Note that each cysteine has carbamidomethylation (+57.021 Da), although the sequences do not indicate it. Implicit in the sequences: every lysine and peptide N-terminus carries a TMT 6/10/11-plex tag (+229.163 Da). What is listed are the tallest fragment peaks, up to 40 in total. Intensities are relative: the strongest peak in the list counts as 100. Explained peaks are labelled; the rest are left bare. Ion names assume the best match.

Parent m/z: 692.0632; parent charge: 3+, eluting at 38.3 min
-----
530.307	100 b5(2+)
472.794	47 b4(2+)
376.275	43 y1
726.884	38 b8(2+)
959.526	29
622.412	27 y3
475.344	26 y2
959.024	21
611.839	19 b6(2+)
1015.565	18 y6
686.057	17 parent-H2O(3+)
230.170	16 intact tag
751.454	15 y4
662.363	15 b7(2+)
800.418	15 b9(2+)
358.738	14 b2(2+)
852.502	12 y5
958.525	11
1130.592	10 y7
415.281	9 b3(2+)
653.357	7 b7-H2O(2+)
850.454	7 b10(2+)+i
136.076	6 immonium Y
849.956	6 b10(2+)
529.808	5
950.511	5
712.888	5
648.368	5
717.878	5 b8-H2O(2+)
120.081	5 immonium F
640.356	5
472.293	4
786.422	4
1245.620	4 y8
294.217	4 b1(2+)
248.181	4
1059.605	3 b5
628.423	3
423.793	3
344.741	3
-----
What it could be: {"KEIDDYTEFVK": "99%"}
Elemental formula: C87[13C]12H155N16[15N]3O28 | Theoretical neutral mass: 2073.1603 Da | Mass error: +3.6 ppm | Intensity explained: 82% | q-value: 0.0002 | Source protein: Aspartate--tRNA(Asp/Asn) ligase (aspS, A0A6P1ZJT6) | Taxon: Oceanidesulfovibrio marinus | Neutral mass: 2073.168 Da

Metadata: The sample was prepared from Oceanidesulfovibrio marinus. Sample details: run type: fraction series; strain: CS1; material: cells. Cleaved with trypsin. Fragmentation was carried out by HCD, with Q Exactive Plus as the instrument.